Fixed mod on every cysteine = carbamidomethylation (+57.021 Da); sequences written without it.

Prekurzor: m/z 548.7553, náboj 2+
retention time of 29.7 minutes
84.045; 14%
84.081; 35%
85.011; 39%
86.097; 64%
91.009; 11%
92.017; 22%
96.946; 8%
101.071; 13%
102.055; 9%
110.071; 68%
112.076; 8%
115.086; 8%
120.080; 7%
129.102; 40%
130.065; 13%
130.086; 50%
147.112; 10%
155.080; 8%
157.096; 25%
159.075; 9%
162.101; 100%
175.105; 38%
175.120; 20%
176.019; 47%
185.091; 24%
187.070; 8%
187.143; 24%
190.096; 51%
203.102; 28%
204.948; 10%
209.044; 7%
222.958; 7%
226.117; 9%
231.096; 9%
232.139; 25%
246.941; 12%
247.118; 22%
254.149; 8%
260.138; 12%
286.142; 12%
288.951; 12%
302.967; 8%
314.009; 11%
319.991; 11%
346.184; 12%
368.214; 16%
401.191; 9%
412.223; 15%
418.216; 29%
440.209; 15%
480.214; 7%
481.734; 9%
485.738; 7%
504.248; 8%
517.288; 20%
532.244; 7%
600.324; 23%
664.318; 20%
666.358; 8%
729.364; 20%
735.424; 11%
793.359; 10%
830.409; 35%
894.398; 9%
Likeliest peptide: TTTEM(ox)VWGR (prob. 99%)
Chemical formula: C46H73N13O16S
Error: -5.3 ppm
Bonds covered: 7 of 8
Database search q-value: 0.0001
From protein: Uncharacterized protein (NITMOv2_0737, A0A0K2G889)
Protein positions: 491-499
Observed mass: 1095.496 Da
Marked peaks:
84.045; 14% imm E-H2O
84.081; 35% ?
85.011; 39% ?
86.097; 64% ?
91.009; 11% ?
92.017; 22% ?
96.946; 8% ?
101.071; 13% ?
102.055; 9% imm E
110.071; 68% ?
112.076; 8% ?
115.086; 8% ?
120.080; 7% ?
129.102; 40% ?
130.065; 13% ?
130.086; 50% ?
147.112; 10% ?
155.080; 8% ?
157.096; 25% ?
159.075; 9% ?
162.101; 100% ?
175.105; 38% a2
175.120; 20% y1
176.019; 47% ?
185.091; 24% b2-H2O
187.070; 8% ?
187.143; 24% ?
190.096; 51% ?
203.102; 28% b2
204.948; 10% ?
209.044; 7% ?
222.958; 7% ?
226.117; 9% ?
231.096; 9% ?
232.139; 25% y2
246.941; 12% ?
247.118; 22% ?
254.149; 8% ?
260.138; 12% ?
286.142; 12% b3-H2O
288.951; 12% ?
302.967; 8% ?
314.009; 11% ?
319.991; 11% ?
346.184; 12% ?
368.214; 16% ?
401.191; 9% y3-NH3
412.223; 15% ?
418.216; 29% y3
440.209; 15% ?
480.214; 7% ?
481.734; 9% ?
485.738; 7% ?
504.248; 8% ?
517.288; 20% y4
532.244; 7% ?
600.324; 23% y5-CH4SO
664.318; 20% y5
666.358; 8% ?
729.364; 20% y6-CH4SO
735.424; 11% ?
793.359; 10% y6
830.409; 35% y7-CH4SO
894.398; 9% y7

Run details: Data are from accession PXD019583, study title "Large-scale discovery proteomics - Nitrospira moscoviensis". The sample material stems from Nitrospira moscoviensis. Sample conditions: run type: fraction series; strain: M-1; genome: NZ_CP011801.1; material: cells; medium: NOB mineral salts medium with nitrite; setting: membrane bioreactor, steady state; extract: soluble protein fraction, high pH reversed-phase fractionated; fraction: high pH fraction 4. Proteins were proteolysed with trypsin. The instrument in this experiment was Q Exactive.